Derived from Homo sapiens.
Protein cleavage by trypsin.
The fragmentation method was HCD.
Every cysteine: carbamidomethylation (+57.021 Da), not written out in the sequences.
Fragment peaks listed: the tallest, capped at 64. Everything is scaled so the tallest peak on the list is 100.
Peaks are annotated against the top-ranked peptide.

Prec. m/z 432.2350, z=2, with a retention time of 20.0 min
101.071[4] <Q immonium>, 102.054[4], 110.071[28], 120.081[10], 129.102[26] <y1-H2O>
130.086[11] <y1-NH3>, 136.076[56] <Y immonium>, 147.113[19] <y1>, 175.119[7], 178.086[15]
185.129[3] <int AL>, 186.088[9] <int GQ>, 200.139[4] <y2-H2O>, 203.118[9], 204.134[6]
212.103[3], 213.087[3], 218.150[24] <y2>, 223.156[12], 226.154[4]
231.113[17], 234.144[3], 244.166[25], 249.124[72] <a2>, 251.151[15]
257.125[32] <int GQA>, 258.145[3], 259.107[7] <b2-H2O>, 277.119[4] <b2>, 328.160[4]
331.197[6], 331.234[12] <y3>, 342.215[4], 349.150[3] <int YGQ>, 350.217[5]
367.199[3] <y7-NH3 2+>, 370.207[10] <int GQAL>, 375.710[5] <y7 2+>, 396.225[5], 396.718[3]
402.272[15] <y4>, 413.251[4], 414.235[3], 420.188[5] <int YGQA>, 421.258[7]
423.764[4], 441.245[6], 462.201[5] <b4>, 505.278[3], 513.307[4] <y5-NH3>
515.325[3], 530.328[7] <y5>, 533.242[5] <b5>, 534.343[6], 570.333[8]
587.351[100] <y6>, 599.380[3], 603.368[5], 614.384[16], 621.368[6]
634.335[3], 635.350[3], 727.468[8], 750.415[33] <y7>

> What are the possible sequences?
  [+42.0106]-AYGQALAK [very high]